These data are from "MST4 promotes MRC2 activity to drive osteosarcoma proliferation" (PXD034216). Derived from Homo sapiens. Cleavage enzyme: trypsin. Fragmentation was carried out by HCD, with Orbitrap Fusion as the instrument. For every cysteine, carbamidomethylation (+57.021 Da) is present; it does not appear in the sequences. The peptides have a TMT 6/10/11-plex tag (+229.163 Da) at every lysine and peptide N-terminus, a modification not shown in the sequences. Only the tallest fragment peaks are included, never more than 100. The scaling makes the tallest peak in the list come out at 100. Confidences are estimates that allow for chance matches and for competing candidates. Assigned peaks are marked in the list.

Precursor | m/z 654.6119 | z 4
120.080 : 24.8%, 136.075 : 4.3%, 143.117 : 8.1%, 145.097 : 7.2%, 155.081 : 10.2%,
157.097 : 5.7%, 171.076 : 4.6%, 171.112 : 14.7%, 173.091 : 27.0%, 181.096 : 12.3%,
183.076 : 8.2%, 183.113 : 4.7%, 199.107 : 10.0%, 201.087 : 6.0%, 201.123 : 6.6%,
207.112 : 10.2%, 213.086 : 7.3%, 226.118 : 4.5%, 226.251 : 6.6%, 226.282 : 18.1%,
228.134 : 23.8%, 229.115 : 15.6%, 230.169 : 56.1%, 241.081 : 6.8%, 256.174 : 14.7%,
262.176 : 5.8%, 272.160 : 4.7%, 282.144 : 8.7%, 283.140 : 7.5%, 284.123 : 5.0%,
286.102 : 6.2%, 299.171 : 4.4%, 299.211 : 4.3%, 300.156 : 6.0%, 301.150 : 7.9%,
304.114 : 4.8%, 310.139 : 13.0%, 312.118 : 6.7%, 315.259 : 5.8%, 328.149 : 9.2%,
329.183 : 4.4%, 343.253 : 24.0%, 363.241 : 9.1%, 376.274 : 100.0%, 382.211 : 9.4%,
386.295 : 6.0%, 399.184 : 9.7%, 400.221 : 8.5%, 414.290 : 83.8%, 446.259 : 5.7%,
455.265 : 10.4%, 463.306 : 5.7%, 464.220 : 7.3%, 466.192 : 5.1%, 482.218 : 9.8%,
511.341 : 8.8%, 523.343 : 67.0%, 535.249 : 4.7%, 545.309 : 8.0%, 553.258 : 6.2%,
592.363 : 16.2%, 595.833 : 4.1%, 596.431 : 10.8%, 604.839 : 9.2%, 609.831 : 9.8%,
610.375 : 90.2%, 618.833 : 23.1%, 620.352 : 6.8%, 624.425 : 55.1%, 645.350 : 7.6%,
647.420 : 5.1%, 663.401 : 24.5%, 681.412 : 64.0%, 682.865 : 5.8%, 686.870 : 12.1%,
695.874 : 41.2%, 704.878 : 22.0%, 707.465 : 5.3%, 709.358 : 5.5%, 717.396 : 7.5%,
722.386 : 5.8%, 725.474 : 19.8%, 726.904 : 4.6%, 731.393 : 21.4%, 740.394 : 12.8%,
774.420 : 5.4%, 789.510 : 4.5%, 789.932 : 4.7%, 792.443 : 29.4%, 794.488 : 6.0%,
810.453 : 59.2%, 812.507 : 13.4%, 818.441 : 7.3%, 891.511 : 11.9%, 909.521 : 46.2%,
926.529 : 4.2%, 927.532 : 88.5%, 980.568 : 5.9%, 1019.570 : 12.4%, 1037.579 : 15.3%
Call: unidentified
Precursor neutral mass: 2614.418 Da